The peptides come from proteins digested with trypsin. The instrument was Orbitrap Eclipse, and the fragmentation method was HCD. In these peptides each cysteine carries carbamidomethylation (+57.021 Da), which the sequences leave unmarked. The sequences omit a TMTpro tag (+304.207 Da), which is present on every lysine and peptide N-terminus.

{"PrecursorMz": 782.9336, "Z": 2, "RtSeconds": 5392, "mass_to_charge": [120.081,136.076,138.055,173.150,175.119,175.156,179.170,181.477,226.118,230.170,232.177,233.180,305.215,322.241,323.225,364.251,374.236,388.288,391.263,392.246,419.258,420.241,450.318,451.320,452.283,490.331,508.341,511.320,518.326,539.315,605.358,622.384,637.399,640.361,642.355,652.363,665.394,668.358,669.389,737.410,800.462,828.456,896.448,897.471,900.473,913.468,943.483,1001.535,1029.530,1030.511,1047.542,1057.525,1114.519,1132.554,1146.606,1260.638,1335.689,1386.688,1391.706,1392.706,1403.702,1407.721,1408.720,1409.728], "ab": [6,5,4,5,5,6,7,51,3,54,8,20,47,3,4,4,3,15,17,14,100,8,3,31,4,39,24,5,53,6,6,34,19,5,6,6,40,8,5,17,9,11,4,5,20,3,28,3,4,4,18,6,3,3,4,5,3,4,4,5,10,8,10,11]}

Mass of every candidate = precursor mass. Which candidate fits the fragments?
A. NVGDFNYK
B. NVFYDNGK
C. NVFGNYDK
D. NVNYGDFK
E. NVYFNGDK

B
b and y ions matched in the spectrum: 5 for A, 13 for B, 7 for C, 5 for D and 7 for E.

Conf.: 99%
Explained peaks: immonium F 120.08; immonium Y 136.08; cleaved tag 305.22; a1 391.26; b1 419.26; y1 451.32; a2 490.33; y2 508.34; b2 518.33; y3-NH3 605.36; y3 622.38; a3 637.40; b3 665.39; y4 737.41; a4 800.46; b4 828.46; y5 900.47; b5 943.48; y6-H2O 1029.53; y6-NH3 1030.51; y6 1047.54; b6 1057.53; y7 1146.61